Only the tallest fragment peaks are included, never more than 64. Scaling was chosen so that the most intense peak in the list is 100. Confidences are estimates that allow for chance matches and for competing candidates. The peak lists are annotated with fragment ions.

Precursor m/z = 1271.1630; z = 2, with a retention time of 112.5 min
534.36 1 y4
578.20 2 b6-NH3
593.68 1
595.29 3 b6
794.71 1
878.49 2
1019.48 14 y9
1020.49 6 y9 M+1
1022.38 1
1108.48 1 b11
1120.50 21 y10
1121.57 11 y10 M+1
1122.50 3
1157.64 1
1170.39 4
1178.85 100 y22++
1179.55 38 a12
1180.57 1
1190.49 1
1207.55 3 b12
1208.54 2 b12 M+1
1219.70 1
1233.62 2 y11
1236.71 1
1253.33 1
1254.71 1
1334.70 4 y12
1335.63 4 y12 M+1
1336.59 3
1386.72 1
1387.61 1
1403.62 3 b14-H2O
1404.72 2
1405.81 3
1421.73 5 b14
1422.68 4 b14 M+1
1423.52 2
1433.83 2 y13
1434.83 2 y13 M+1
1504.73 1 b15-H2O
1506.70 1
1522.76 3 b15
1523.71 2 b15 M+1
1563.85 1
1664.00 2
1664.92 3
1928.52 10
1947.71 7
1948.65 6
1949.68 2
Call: ANPPSQPSVTEVTITPTTADFIVR 0.90
Formula: C112H181N29O38 | Mass error: -0.3 ppm | Intensity explained: 78% | Cleavages seen: 8 of 23 | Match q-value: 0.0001 | From protein: Neural cell adhesion molecule 1 (CGI_10021644, K1R7L4) | Position in protein: 514-537 | Taxon: Magallana gigas | Stretches of unproven order: A1-N2, P3-Q6, P7-E11, P16-D20, F21-R24

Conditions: This sample is of Magallana gigas origin. Proteins were subjected to digestion with trypsin. Fragmentation type: CID. Fragment m/z values are accurate only to about 0.5.